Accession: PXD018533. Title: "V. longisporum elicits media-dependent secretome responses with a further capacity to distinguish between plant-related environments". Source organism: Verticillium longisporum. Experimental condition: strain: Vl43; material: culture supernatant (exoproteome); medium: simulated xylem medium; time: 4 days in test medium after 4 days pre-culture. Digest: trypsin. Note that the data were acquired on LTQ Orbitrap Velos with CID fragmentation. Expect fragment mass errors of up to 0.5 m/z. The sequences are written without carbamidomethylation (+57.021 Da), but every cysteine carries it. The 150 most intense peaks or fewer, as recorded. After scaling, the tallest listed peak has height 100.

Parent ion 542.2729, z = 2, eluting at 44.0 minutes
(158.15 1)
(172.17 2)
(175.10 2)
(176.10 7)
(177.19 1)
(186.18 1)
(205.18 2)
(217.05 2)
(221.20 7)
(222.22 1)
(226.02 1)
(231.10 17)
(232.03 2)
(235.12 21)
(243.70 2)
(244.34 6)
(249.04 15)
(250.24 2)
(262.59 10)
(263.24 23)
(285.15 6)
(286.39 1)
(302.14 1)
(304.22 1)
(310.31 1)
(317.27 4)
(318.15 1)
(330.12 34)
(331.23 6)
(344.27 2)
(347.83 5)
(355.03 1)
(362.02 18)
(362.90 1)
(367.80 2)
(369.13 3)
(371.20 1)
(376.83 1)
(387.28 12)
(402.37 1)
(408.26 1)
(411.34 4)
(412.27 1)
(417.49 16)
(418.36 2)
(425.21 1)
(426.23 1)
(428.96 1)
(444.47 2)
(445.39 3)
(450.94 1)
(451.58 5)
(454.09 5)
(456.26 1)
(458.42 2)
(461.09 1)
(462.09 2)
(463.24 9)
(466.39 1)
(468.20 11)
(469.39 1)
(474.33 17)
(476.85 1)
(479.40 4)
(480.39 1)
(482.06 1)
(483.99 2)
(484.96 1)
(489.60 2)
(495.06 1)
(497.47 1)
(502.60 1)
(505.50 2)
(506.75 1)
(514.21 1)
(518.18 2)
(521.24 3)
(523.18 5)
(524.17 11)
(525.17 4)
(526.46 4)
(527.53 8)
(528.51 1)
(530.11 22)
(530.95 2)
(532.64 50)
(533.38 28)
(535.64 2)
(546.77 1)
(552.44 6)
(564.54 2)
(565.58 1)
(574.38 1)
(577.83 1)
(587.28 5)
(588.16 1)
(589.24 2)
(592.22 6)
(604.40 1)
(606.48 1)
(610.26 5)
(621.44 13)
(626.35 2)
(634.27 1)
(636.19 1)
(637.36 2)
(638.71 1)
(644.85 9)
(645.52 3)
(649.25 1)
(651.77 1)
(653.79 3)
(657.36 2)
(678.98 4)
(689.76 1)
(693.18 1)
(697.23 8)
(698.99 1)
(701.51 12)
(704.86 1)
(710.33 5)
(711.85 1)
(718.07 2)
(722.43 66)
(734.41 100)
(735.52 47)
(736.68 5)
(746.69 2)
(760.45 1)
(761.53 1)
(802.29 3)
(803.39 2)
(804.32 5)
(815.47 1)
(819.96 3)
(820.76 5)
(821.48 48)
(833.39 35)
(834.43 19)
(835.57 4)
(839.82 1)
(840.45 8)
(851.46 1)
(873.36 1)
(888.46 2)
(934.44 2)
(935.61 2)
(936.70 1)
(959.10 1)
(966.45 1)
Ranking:
1. DFVTFSE[Methyl]PK [probable, 90%]
Chemical formula: C51H74N10O16; Calculated mass: 1082.5284 Da; Precursor error: +2.6 ppm; Backbone bonds with an ion: 6 of 8; Residues the ladder does not order: D1-F2, P8-K9
Identified fragments: 244.34 y2 +PK, 387.28 y3 +E[Methyl], 474.33 y4 +S, 621.44 y5 +F, 722.43 y6 +T, 362.02 y6 2+, 821.48 y7 +V, 411.34 y7 2+, 263.24 b2 +DF, 463.24 b4 +VT, 610.26 b5 +F, 697.23 b6 +S, 840.45 b7 +E[Methyl], 235.12 a2, 533.38 precursor-H2O 2+